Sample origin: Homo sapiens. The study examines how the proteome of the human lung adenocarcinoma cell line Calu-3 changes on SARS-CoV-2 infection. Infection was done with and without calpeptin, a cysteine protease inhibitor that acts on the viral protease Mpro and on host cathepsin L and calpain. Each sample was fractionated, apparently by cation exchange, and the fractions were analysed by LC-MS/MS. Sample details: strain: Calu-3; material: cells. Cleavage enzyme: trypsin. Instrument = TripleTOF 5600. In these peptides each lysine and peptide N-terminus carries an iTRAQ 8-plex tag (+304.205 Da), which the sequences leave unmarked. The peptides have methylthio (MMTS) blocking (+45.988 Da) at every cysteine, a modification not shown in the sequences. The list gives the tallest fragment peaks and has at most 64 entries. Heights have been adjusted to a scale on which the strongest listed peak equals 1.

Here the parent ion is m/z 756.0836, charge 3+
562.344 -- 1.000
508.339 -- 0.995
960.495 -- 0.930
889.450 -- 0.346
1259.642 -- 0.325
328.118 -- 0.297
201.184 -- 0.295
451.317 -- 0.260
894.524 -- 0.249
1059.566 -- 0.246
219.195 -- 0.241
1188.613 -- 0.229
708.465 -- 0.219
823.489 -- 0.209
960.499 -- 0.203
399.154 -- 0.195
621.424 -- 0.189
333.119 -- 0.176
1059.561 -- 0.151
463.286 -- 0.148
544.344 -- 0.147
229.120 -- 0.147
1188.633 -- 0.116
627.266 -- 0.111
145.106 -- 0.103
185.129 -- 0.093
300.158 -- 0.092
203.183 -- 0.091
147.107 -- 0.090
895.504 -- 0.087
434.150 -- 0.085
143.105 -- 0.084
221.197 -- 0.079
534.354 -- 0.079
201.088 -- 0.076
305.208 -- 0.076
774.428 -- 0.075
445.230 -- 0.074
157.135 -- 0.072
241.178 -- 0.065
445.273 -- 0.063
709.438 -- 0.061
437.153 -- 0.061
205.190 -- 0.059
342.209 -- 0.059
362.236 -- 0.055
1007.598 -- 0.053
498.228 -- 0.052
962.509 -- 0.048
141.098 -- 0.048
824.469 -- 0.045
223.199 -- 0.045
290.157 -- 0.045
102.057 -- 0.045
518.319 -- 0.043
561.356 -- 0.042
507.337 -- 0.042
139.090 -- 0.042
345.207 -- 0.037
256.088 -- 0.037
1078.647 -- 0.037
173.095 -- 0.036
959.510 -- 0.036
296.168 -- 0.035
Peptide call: GTVPDDAVEALADSLGK
Reliability: confident
PTMs: only the fixed ones | Theoretical neutral mass: 2265.2314 Da | Matched intensity: 67% | Cleavages seen: 15 of 16 | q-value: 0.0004 | Protein match: Calpastatin (CAST, P20810) | Observed mass: 2265.229 Da | Stretches of unproven order: P4-D5
Matched peaks: 102.057 is imm E | 157.135 is internal AL-CO | 185.129 is internal AL | 201.088 is internal EA | 229.120 is internal VE | 300.158 is internal AVE | 362.236 is b1 | 399.154 is internal PDDA | 445.273 is b2-H2O | 451.317 is y1 | 463.286 is b2 | 508.339 is y2 | 534.354 is a3 | 544.344 is b3-H2O | 562.344 is b3 | 621.424 is y3 | 627.266 is internal PDDAVE | 708.465 is y4 | 774.428 is b5 | 823.489 is y5 | 889.450 is b6 | 894.524 is y6 | 960.495 is b7 | 1007.598 is y7 | 1059.561 is b8 | 1078.647 is y8 | 1188.613 is b9 | 1259.642 is b10